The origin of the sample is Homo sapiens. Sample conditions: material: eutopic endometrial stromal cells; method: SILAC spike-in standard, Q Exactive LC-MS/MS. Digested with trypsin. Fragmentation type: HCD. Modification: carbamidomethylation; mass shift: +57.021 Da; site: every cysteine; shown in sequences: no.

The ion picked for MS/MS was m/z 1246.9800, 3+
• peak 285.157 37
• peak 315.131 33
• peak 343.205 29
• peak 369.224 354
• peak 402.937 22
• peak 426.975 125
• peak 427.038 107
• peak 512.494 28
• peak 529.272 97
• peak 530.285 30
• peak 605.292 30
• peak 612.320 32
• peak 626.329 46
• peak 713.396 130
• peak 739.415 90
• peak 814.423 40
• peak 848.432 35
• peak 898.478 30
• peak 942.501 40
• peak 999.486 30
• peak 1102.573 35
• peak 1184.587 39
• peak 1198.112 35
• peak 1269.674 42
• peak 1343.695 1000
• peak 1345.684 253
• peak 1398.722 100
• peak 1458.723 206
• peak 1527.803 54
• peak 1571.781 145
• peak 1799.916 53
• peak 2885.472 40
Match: KREDAITQQNTIQNEAVNLLDPGSSYLLQEPPR isolated at M+1
Probability correct: 0.85
Molecular formula: C160H261N47O56 | Theoretical neutral mass: 3736.9020 Da | Intensity explained: 72% | Cleavages seen: 12 of 32 | Protein: PRKC apoptosis WT1 regulator protein (PAWR, Q96IZ0) | Species: Homo sapiens | Precursor neutral mass: 3737.918 Da (M+1 peak)
Interpreted peaks:
• peak 285.157 37 AVN internal
• peak 315.131 33 NEA internal
• peak 343.205 29 ?
• peak 369.224 354 y3
• peak 402.937 22 ?
• peak 426.975 125 ?
• peak 427.038 107 ?
• peak 512.494 28 ?
• peak 529.272 97 b4
• peak 530.285 30 ?
• peak 605.292 30 PGSSYL internal
• peak 612.320 32 ?
• peak 626.329 46 y5
• peak 713.396 130 b6
• peak 739.415 90 y6
• peak 814.423 40 ?
• peak 848.432 35 ?
• peak 898.478 30 ?
• peak 942.501 40 b8
• peak 999.486 30 ?
• peak 1102.573 35 y9
• peak 1184.587 39 b10
• peak 1198.112 35 b21^2+
• peak 1269.674 42 ?
• peak 1343.695 1000 y12
• peak 1345.684 253 ?
• peak 1398.722 100 b12
• peak 1458.723 206 y13
• peak 1527.803 54 ?
• peak 1571.781 145 y14
• peak 1799.916 53 ?
• peak 2885.472 40 ?